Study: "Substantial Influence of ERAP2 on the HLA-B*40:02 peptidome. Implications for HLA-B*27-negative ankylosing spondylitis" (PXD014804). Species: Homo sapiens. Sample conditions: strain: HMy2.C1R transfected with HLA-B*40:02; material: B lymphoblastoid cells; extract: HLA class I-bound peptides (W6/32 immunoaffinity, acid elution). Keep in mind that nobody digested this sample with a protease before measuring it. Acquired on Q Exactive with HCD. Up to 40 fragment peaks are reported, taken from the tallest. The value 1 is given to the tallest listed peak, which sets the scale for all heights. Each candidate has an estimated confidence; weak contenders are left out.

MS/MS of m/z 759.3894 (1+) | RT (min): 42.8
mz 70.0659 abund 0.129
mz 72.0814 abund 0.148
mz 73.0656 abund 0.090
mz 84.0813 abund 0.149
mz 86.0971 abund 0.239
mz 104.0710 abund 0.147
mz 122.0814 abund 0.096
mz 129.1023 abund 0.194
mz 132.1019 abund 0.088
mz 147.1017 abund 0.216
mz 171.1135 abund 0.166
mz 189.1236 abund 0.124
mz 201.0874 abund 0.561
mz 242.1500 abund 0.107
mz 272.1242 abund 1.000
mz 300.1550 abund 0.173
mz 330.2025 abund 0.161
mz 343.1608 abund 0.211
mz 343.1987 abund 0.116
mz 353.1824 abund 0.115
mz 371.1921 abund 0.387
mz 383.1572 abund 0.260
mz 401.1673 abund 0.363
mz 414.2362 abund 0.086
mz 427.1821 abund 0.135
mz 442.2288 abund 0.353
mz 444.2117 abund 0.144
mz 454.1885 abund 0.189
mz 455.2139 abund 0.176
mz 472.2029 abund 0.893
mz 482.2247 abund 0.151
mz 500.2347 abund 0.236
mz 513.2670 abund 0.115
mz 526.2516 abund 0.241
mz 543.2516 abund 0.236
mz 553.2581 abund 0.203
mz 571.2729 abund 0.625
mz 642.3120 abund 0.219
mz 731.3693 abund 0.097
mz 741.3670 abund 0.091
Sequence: IGEAEAAV
Conf.: 0.60
Not ruled out: AEAEAVAV (0.25); EAVAEAAV (0.05)
The evidence is split between these peptides.
Measured neutral mass: 758.382 Da
Explained peaks for the first candidate:
immonium V 72.0814
immonium L/I 86.0971
b2 171.1135
y2 189.1236
y3-H2O 242.1500
internal AEA 272.1242
b3 300.1550
internal AEAA 343.1608
a4 343.1987
b4-H2O 353.1824
b4 371.1921
internal EAEA 401.1673
y5-H2O 442.2288
b5-H2O 482.2247
b5 500.2347
b6-H2O 553.2581
b6 571.2729
b7 642.3120
precursor-H2O 741.3670